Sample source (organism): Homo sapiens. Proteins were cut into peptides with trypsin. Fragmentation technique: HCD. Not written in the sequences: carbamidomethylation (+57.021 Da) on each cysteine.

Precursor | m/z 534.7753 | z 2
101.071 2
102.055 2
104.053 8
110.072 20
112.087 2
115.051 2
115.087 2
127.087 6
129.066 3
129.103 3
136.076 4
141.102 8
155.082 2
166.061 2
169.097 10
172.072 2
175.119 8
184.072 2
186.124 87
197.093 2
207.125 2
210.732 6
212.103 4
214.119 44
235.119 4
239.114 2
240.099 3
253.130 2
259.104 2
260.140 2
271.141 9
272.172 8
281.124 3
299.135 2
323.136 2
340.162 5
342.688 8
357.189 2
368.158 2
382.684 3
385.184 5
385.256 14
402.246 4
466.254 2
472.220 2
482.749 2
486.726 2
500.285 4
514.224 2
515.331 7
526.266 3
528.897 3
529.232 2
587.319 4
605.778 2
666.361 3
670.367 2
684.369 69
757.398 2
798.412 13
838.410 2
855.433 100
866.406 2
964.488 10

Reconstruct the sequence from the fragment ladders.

Precursor m/z 534.7753, charge 2+, neutral mass 1067.536 Da.

y series read C-terminus first; origin at water plus a proton (19.018):
y1 175.119: +156.101 = R
y2 272.172: +97.053 = P
y3 385.256: +113.084 = L/I
y4 500.285: +115.029 = D
y5 587.319: +87.034 = S
y6 684.369: +97.050 = P
y7 798.412: +114.043 = N
y8 855.433: +57.021 = G
Mass difference, last y ion to MH+: 213.11 = a gap, perhaps G + R, or N + V

b ions, from the N-terminus, starting at a proton (1.007):
b2 214.119: +213.112 = a gap, perhaps G + R, or N + V
b3 271.141: +57.022 = G
b4 385.184: +114.043 = N

Partial sequence: (213.112 Da)GNPSDLPR. Each L may be isoleucine.

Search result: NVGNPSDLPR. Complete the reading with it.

The gap of 213.112 is NV, calculated 213.111.
Whole peptide: calculated 1067.536 Da, measured 1067.536.

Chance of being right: 0.99
Annotation:
175.12: y1
272.17: y2
385.26: y3
500.29: y4
587.32: y5
684.37: y6
342.69: y6++
798.41: y7
855.43: y8
214.12: b2
271.14: b3
385.18: b4
666.36: y6-H2O
838.41: y8-NH3
197.09: b2-NH3
253.13: b3-H2O
368.16: b4-NH3
186.12: a2
357.19: a4
526.27: p-NH3++
172.07: GN internal
212.10: NP internal
281.12: NPS-H2O internal
299.14: NPS internal
112.09: imm(R-NH3)